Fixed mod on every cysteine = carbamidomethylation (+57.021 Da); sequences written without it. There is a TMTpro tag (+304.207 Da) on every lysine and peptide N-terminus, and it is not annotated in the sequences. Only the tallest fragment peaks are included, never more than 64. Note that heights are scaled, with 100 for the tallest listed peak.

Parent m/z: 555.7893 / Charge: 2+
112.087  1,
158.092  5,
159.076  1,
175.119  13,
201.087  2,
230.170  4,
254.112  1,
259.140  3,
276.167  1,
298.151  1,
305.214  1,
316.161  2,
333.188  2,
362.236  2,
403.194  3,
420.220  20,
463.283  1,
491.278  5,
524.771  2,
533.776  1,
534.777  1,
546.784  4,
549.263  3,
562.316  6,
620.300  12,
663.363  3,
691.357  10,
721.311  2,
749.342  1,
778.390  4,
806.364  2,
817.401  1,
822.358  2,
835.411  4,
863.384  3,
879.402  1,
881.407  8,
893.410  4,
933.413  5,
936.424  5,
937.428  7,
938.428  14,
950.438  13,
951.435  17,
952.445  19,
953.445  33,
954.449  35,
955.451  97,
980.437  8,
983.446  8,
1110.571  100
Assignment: GEAESGTR
Certainty: 0.99
Modified residues: only the fixed ones
Monoisotopic mass: 1109.5638 Da
Mass error: +0.3 ppm
Cleavages seen: 7 of 7
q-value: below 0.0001
Source protein: Nucleolar MIF4G domain-containing protein 1 (Nom1, Q3UFM5)
Protein positions: 287-294
Order not shown by the fragments: none
What each peak is:
precursor: 1110.571
y4: 420.220
y1: 175.119
y6: 620.300
b4: 691.357
b3: 562.316
b2: 491.278
y1-NH3: 158.092
b6: 835.411
precursor-H2O^2: 546.784
b5: 778.390
y2-NH3: 259.140
y5: 549.263
y4-NH3: 403.194
a4: 663.363
y3-NH3: 316.161
y3: 333.188
b1: 362.236
imm(R-NH3): 112.087
y7: 749.342
cleaved tag: 305.214
a2: 463.283
b6-H2O: 817.401
y2: 276.167

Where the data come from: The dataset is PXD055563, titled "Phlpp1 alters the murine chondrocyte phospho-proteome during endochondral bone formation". Sampled organism(s): Mus musculus. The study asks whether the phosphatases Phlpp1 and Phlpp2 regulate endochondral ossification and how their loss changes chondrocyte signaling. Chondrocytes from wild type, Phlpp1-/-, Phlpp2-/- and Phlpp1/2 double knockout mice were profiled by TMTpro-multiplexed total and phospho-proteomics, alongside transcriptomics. Recorded for this sample: material: chondrocytes; extract: total protein (unenriched); fraction: 06. Protein cleavage by trypsin. Mass spectrometer: Orbitrap Fusion Lumos.